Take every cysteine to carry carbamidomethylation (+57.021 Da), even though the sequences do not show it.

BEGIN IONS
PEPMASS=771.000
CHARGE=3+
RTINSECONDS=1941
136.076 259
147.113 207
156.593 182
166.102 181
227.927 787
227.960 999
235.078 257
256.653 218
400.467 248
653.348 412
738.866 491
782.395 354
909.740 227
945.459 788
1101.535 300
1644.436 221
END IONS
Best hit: M(ox)SGNGREM(ox)GEEGVYEYTEIK [90%]
Molecular formula: C95H147N25O38S2 | Calculated monoisotopic mass: 2309.9780 Da | Matched intensity: 42% | Bond coverage: 6 of 19 | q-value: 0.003 | From protein: aldehyde dehydrogenase (NAD(+)) (GW7_02633, G5BLW4) | Residues: 451-470 | Protein's organism: Heterocephalus glaber | Neutral mass: 2309.978 Da
Fragment matches:
136.076 → immonium Y
147.113 → y1
235.078 → b2
653.348 → y5
782.395 → y6
945.459 → y7
1101.535 → y9

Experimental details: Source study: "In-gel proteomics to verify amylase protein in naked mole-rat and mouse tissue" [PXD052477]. Organisms in this study: Mus musculus and Heterocephalus glaber. Sample conditions: extract: in-gel tryptic digest. Protease: trypsin. Instrument and fragmentation method: Orbitrap Exploris 480, HCD.